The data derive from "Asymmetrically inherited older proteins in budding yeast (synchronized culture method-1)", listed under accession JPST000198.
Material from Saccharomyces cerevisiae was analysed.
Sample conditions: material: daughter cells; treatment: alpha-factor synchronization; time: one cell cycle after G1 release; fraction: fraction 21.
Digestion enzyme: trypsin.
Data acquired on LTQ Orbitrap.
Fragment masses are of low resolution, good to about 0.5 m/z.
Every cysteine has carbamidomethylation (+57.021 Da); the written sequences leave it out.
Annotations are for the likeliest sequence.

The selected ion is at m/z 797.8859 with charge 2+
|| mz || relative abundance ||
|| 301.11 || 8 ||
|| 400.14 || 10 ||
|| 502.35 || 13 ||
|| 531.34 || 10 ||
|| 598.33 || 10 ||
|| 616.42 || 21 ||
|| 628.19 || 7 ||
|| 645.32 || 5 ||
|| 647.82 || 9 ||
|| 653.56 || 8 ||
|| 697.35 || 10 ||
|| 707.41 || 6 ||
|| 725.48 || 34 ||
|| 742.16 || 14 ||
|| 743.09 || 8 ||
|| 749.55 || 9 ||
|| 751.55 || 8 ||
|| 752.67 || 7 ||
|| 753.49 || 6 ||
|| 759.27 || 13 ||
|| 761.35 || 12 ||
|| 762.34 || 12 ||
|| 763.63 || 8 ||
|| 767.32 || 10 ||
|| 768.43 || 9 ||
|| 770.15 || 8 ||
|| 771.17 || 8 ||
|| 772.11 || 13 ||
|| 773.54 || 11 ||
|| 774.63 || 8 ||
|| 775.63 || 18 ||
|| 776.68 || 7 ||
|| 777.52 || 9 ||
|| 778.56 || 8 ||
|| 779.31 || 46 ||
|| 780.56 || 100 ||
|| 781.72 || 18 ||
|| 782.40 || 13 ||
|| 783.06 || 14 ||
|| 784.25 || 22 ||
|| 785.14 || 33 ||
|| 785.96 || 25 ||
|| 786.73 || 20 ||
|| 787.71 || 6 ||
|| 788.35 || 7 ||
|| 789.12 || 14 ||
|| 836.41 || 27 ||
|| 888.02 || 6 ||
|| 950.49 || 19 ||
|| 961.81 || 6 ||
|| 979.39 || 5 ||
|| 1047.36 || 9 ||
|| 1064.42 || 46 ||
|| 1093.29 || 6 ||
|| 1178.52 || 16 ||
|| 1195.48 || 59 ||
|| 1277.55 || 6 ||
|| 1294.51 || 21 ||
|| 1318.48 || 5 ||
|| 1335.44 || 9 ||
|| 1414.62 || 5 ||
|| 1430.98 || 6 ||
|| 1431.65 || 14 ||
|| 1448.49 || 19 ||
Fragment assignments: {"y10": 1195.48, "y9": 1064.42, "y6": 779.31, "y7": 836.41, "y11": 1294.51, "y5": 616.42, "b13": 1448.49, "y8": 950.49, "y10-17": 1178.52, "b7-17": 742.16, "b13-17": 1431.65, "precursor-18^2": 789.12, "y4": 502.35, "b7": 759.27, "y6-18": 761.35, "b4": 400.14, "y12^2": 697.35, "b5": 531.34, "y5-18 or y10^2": 598.33, "y9-17": 1047.36, "y11^2": 647.82, "b12": 1335.44, "b3": 301.11, "b7-17 iso1": 743.09, "a8": 788.35, "b6-17": 628.19, "b10": 1093.29, "y11-17": 1277.55, "b6": 645.32, "b12-17": 1318.48, "b9": 979.39}
Top candidate: SNVVMNNGYNNQIK 99%
PTMs: none
Formula: C66H107N21O23S
Monoisotopic mass: 1593.7569 Da
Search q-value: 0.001
From protein: Trafficking protein particle complex II-specific subunit 65 (TRS65, P32893)
Observed mass: 1593.757 Da